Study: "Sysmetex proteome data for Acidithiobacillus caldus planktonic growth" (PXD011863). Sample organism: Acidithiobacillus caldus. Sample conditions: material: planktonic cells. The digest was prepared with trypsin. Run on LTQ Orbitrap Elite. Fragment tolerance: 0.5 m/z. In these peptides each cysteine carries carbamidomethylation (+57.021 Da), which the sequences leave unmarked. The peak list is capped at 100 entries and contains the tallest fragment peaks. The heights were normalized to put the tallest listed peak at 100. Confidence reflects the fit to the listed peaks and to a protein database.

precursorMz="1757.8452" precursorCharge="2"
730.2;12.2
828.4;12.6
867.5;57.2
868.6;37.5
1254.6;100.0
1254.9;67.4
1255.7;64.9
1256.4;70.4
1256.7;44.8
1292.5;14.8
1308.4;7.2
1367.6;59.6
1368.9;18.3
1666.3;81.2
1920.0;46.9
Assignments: b9+ at 867.5 | b9+ isotope at 868.6 | y12+ at 1254.6 | y13+ at 1367.6
Hits:
- VSPLGNPAMPMPVPMPTLAM[Oxidation]VLPGMEGMATAMMK: 35%
- VSPLGNPAMPMPVPM[Oxidation]PTLAMVLPGMEGMATAMMK: 10%
- VSPLGNPAMPM[Oxidation]PVPMPTLAMVLPGMEGMATAMMK: 5%
- VSPLGNPAM[Oxidation]PMPVPMPTLAMVLPGMEGMATAMMK: 5%
- anything else: 45%
Neutral mass: 3513.676 Da